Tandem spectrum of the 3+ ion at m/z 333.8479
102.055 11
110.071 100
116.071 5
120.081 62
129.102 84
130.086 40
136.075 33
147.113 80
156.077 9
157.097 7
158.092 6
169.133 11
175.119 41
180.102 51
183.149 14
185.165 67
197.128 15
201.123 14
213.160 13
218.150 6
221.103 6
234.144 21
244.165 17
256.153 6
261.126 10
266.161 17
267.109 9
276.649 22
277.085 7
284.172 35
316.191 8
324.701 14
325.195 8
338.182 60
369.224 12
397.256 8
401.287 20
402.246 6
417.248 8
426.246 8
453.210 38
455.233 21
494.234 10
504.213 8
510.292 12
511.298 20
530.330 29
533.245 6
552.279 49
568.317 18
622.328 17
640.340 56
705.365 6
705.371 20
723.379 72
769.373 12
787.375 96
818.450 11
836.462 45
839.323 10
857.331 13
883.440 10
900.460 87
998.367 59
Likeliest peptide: VLM(ox)ENIHK 99%
PTMs: oxidation on M3
Chemical formula: C43H74N12O13S
Calculated mass: 998.5219 Da
Mass error: -0.0 ppm
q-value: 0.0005
Observed mass: 998.522 Da
Interpreted peaks:
102.055,Imm-E
110.071,Imm-H
129.102,y1-H2O+
130.086,y1-NH3+
147.113,y1+
185.165,a2+
213.160,b2+
256.153,y4++
266.161,y2-H2O+
284.172,y2+
397.256,y3+
494.234,ENIH internal
504.213,LM(ox)EN internal
511.298,y4+
622.328,y5-H2O+
640.340,y5+
723.379,y6-CH4SO+
769.373,y6-H2O+
787.375,y6+
836.462,y7-CH4SO+
883.440,y7-NH3+
900.460,y7+

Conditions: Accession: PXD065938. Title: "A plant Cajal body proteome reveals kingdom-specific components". The sample was prepared from Nicotiana benthamiana. Protein digestion was performed with trypsin. Processing: isotope clusters collapsed and converted to charge 1; other peaks left as measured.